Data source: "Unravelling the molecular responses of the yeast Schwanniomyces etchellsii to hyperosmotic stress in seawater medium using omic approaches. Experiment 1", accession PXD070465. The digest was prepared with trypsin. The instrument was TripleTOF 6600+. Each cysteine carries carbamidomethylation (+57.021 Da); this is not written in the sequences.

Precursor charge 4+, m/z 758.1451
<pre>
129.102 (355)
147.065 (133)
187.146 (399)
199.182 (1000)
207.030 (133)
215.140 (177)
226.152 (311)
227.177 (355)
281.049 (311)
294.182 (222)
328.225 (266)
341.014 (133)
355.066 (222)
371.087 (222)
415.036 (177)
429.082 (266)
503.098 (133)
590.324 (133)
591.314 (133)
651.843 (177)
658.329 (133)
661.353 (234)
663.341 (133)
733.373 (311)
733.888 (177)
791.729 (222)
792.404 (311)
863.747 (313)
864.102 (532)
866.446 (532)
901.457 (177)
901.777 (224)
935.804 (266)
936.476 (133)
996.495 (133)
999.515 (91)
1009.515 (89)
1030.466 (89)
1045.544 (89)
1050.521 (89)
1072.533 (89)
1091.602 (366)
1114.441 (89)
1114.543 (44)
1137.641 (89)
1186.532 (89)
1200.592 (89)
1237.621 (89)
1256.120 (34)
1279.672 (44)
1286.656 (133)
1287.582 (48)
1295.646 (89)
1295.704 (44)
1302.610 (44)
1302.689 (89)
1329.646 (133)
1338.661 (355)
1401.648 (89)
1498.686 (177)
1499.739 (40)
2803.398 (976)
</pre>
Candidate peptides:
1. IITLTDPERPEIADYPNPKPEFAQFK [90%]
PTMs: none | Elemental formula: C140H213N33O42 | Precursor error: -1.1 ppm | Intensity explained: 48% | Backbone bonds with an ion: 9 of 25 | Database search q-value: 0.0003 | Precursor neutral mass: 3028.551 Da | Order not shown by the fragments: T5-D6, P7-D14, P16-N17, P18-K19, P20-Q24, F25-K26
Assignments:
<pre>
129.102 (355) y1-H2O
147.065 (133) ?
187.146 (399) IT-CO internal
199.182 (1000) a2
207.030 (133) ?
215.140 (177) IT internal
226.152 (311) ?
227.177 (355) b2
281.049 (311) ?
294.182 (222) y2
328.225 (266) b3
341.014 (133) ?
355.066 (222) ?
371.087 (222) ?
415.036 (177) ?
429.082 (266) ?
503.098 (133) ?
590.324 (133) ?
591.314 (133) ?
651.843 (177) y11(2+)
658.329 (133) ?
661.353 (234) ?
663.341 (133) ?
733.373 (311) y12(2+)
733.888 (177) ?
791.729 (222) y20(3+)
792.404 (311) ?
863.747 (313) y22(3+)
864.102 (532) ?
866.446 (532) y7
901.457 (177) y23(3+)
901.777 (224) ?
935.804 (266) ?
936.476 (133) ?
996.495 (133) ?
999.515 (91) ?
1009.515 (89) b18-H2O(2+)
1030.466 (89) ?
1045.544 (89) ?
1050.521 (89) ?
1072.533 (89) ?
1091.602 (366) y9
1114.441 (89) ?
1114.543 (44) ?
1137.641 (89) ?
1186.532 (89) ?
1200.592 (89) ?
1237.621 (89) ?
1256.120 (34) ?
1279.672 (44) ?
1286.656 (133) ?
1287.582 (48) ?
1295.646 (89) b23-H2O(2+)
1295.704 (44) ?
1302.610 (44) ?
1302.689 (89) y11
1329.646 (133) ?
1338.661 (355) ?
1401.648 (89) ?
1498.686 (177) ?
1499.739 (40) ?
2803.398 (976) y24
</pre>